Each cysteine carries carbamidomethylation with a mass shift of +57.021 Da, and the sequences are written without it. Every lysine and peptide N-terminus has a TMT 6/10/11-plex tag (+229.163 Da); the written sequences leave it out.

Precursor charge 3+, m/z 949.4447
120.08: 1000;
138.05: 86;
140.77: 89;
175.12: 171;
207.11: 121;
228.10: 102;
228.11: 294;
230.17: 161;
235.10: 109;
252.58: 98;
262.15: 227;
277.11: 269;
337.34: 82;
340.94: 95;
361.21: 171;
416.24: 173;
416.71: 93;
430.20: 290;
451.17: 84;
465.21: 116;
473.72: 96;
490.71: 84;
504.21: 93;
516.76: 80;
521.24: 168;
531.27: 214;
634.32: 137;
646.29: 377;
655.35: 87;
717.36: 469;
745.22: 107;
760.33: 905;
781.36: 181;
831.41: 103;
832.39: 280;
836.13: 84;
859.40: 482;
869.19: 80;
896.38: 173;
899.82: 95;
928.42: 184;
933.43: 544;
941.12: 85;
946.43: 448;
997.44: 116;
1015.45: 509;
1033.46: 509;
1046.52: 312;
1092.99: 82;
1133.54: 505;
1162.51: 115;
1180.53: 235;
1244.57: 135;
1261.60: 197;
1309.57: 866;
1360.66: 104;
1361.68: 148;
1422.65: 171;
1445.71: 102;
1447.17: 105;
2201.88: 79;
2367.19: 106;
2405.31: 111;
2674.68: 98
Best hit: WDDNVSSFEIVQSITDM(+15.99)LCVSR
Match confidence: almost certain
PTMs: oxidation on M17 | Error: -12.0 ppm | Bond coverage: 18 of 21 | Protein: StAR-related lipid transfer protein 5 (Stard5, Q9EPQ7) | Position in protein: 79-100 | Stretches of unproven order: V11-I14
Fragment ions: 120.08: F immonium | 175.12: y(1) | 207.11: int. SF-CO | 230.17: cleaved tag | 235.10: int. SF | 262.15: y(2) | 277.11: int. FE | 361.21: y(3) | 416.24: b(1) | 451.17: int. SSFE | 490.71: y(8)-NH3++ | 504.21: y(4)-NH3 | 521.24: y(4) | 531.27: b(2) | 634.32: y(5) | 646.29: b(3) | 717.36: y(6)-CH4SO | 760.33: b(4) | 781.36: y(6) | 831.41: a(5) | 832.39: y(7)-CH4SO | 859.40: b(5) | 896.38: y(7) | 928.42: b(6)-H2O | 933.43: y(8)-CH4SO | 946.43: b(6) | 997.44: y(8) | 1015.45: b(7)-H2O | 1033.46: b(7) | 1046.52: y(9)-CH4SO | 1133.54: y(10)-CH4SO | 1162.51: b(8)-H2O | 1180.53: b(8) | 1261.60: y(11)-CH4SO | 1309.57: b(9) | 1422.65: b(10)

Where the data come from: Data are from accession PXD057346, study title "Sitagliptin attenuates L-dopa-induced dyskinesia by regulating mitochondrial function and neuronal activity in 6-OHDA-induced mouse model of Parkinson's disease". Sample species: Mus musculus. Sample conditions: run type: fraction series; material: striatum; mixed conditions: vehicle + L-dopa and sitagliptin + L-dopa; fraction: fraction 09. Digestion enzyme: trypsin. Instrument used: Orbitrap Exploris 240. Fragmentation used: HCD.